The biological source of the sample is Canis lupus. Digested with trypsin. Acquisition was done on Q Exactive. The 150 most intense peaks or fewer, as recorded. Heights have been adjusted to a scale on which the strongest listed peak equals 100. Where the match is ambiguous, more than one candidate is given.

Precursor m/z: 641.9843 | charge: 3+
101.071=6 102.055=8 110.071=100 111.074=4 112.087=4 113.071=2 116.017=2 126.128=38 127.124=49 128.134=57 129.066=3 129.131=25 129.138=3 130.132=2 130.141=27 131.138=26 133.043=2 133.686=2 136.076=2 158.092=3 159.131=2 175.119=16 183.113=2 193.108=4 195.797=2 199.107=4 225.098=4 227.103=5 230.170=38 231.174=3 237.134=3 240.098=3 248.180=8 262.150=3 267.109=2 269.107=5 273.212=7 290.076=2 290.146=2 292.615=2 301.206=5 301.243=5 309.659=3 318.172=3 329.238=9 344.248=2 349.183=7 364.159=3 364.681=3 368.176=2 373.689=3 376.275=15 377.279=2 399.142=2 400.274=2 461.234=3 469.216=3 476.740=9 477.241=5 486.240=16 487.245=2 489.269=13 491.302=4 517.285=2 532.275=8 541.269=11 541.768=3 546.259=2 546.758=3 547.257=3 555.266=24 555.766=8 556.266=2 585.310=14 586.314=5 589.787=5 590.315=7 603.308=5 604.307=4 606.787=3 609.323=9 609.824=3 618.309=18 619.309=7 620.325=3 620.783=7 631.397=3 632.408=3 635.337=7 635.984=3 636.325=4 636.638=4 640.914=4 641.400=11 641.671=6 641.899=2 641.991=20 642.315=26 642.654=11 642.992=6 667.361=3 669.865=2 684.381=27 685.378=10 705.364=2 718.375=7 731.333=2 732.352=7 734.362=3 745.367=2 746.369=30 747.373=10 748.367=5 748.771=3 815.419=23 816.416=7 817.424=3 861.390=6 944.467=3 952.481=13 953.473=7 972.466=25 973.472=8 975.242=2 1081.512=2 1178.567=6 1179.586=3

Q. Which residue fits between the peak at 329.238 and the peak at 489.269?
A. With a residue mass of 160.031, cysteine (C) with carbamidomethylation matches the gap of 160.031.

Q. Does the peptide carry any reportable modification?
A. Yes. Modification entry: a TMT 6/10/11-plex tag on the N-terminus and carbamidomethylation on C2.

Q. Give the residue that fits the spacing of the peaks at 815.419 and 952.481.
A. A difference of 137.062 is observed; it matches histidine (H), residue mass 137.059.

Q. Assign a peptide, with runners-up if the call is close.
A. (tmt)-VC(cam)EQPEHMVVHSSR 99%

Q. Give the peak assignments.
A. immonium Q = 101.07, immonium E = 102.06, immonium H = 110.07, immonium H+i = 111.07, immonium R-NH3 = 112.09, reporter ion = 126.13, reporter ion = 127.12, reporter ion = 128.13, reporter ion = 129.13, reporter ion = 129.14, reporter ion = 130.13, reporter ion = 130.14, reporter ion = 131.14, immonium C(cam) = 133.04, y1-NH3 = 158.09, y1 = 175.12, internal PE-CO = 199.11, internal HS = 225.10, internal PE = 227.10, whole tag = 230.17, whole tag+i = 231.17, internal VH = 237.13, y2 = 262.15, internal EH = 267.11, internal HM = 269.11, a1 = 301.24, b1 = 329.24, y3 = 349.18, internal PEH = 364.16, internal HMV = 368.18, y4-NH3 = 469.22, y8²⁺ = 476.74, y8²⁺+i = 477.24, y4 = 486.24, y4+i = 487.25, b2 = 489.27, y9²⁺ = 541.27, y9²⁺+i = 541.77, b7-H2O²⁺ = 546.26, b7-NH3²⁺ = 546.76, b7-NH3²⁺+i = 547.26, b7²⁺ = 555.27, b7²⁺+i = 555.77, b7²⁺+2i = 556.27, y5 = 585.31, y5+i = 586.31, y10²⁺ = 589.79, a3 = 590.32, b3 = 618.31, b3+i = 619.31, b8²⁺ = 620.78, precursor-H2O³⁺ = 635.98, y6-NH3 = 667.36, y6 = 684.38, y6+i = 685.38, a4 = 718.38, b4 = 746.37, b4+i = 747.37, y7 = 815.42, y7+i = 816.42, y7+2i = 817.42, a6 = 944.47, y8 = 952.48, b6 = 972.47, b6+i = 973.47, y9 = 1081.51, y10 = 1178.57

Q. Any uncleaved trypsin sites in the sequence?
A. Zero missed sites.

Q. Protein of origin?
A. Alpha-2-macroglobulin (A2M, A0A8I3Q5H9), residues 690 to 703.

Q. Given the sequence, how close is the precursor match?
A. We calculate m/z 641.9837, so the error is +0.9 ppm.